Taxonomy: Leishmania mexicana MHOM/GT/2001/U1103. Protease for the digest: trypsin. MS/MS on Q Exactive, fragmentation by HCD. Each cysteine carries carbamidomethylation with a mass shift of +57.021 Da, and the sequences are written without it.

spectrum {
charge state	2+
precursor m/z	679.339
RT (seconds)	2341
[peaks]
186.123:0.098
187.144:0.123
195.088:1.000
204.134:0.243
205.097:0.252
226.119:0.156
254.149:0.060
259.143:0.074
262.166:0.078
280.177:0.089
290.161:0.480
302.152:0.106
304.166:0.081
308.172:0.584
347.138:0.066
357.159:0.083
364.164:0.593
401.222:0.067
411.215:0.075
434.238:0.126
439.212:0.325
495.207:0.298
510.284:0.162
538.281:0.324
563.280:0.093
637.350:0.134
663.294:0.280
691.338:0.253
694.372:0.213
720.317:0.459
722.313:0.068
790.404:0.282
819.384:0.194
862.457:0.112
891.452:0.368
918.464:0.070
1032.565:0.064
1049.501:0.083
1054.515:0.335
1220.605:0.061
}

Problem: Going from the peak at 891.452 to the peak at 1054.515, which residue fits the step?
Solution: The residue mass of tyrosine (Y) is 163.063, which matches the gap of 163.063.

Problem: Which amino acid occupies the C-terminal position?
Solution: Arginine, symbol R.

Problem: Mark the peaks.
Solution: 434.238 = y4 | 563.280 = y5 +E | 691.338 = y6 +Q | 790.404 = y7 +V | 891.452 = y8 +T | 1054.515 = y9 +Y | 205.097 = b2 +GF | 304.166 = b3 +V | 259.143 = y2-NH3

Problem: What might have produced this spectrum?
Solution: GFVYTVQETGTR (secure)
Probable co-eluting peptide: HGIMVVGPAMCGK (2+), giving 195.088 = b2 | 204.134 = y2 | 308.172 = b3 | 364.164 = y3 | 439.212 = b4 | 495.207 = y4 | 538.281 = b5 | 637.350 = b6 | 663.294 = y6 | 694.372 = b7 | 720.317 = y7 | 819.384 = y8 | 862.457 = b9 | 1049.501 = y10